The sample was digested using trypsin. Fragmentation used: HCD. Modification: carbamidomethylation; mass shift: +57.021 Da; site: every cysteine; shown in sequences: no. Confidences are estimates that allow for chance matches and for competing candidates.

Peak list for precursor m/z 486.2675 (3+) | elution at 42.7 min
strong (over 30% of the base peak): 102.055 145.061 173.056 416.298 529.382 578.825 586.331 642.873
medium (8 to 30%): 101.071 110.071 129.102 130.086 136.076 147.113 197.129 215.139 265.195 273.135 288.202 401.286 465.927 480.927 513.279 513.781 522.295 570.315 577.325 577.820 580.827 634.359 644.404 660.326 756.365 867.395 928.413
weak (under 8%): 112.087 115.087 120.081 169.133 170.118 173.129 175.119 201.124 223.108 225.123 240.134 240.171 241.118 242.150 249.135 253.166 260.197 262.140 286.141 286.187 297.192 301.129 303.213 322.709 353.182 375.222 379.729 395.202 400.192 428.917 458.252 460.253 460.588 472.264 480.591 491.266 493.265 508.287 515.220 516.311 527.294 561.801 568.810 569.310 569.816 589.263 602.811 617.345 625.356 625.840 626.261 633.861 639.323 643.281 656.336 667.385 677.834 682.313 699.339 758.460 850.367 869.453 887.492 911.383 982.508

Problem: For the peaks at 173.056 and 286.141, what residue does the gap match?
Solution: They sit 113.085 apart, and that matches leucine or isoleucine (L/I) (residue mass 113.084).

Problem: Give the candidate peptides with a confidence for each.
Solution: (carb)-ELQRENDLLRK, secure, 99%

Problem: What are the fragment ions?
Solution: y1 (147.113), y2 (303.213), y3 (416.298), y4 (529.382), y4(2+) (265.195), y5 (644.404), y5(2+) (322.709), y6(2+) (379.729), y7 (887.492), y9(2+) (586.331), y10(2+) (642.873), y10(3+) (428.917), b1 (173.056), b2 (286.141), b5 (699.339), b7 (928.413), y1-H2O (129.102), y1-NH3 (130.086), y2-NH3 (286.187), y9-H2O(2+) (577.325), y9-NH3(2+) (577.820), y10-H2O(2+) (633.861), y10-NH3(2+) (634.359), b5-NH3 (682.313), b7-NH3 (911.383), a1 (145.061), prec-NH3(3+) (480.591), int. LQ (242.150), int. REN (400.192), int. REND (515.220), int. LQRE (527.294), Q immonium (101.071), E immonium (102.055), R-NH3 immonium (112.087), prec-NH3(3+) M+1 (480.927)